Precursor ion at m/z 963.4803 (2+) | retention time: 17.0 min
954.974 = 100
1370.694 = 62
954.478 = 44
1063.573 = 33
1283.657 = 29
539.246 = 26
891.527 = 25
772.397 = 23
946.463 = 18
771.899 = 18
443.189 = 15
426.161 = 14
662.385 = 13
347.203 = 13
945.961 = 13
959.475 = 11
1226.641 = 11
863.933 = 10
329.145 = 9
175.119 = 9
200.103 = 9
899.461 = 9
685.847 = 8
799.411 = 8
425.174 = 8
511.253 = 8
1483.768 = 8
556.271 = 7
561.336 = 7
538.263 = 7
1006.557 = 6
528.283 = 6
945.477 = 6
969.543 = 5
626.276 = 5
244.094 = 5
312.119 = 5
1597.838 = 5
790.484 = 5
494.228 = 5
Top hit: QAENISGYGDTKTTITAR - 0.99
PTMs: none | Molecular formula: C80H132N24O31 | Precursor mass error: -1.5 ppm | Explained intensity: 82% | Bonds covered: 15 of 17 | Protein: beta-galactosidase (Amuc_0824, B2UQC2) | Order not fixed by the main ion series: T14-I15, T16-A17
Interpreted peaks:
954.97	precursor-17^2+
1370.69	y13
954.48	precursor-18^2+
1063.57	y10
1283.66	y12
539.25	b5-17
891.53	y8
443.19	b4
426.16	b4-17
662.39	y6
347.20	y3
1226.64	y11
863.93	y16^2+
329.15	b3
175.12	y1
200.10	b2
899.46	y17^2+
685.85	y13^2+
799.41	y15^2+
425.17	b4-18
1483.77	y14
556.27	b5
561.34	y5
538.26	b5-18
1006.56	y9
626.28	b6-17
244.09	internal EN
312.12	b3-17
1597.84	y15
790.48	y7

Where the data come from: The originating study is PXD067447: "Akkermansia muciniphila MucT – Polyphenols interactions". The sample under study is from Akkermansia muciniphila ATCC BAA-835. Conditions of this sample: strain: MucT (ATCC BAA-835); material: cells; medium: basal medium; treatment: vehicle control; time: 21 h. The protein sample was treated with trypsin for digestion. The measurements used Orbitrap Exploris 480 as the mass spectrometer and HCD for fragmentation.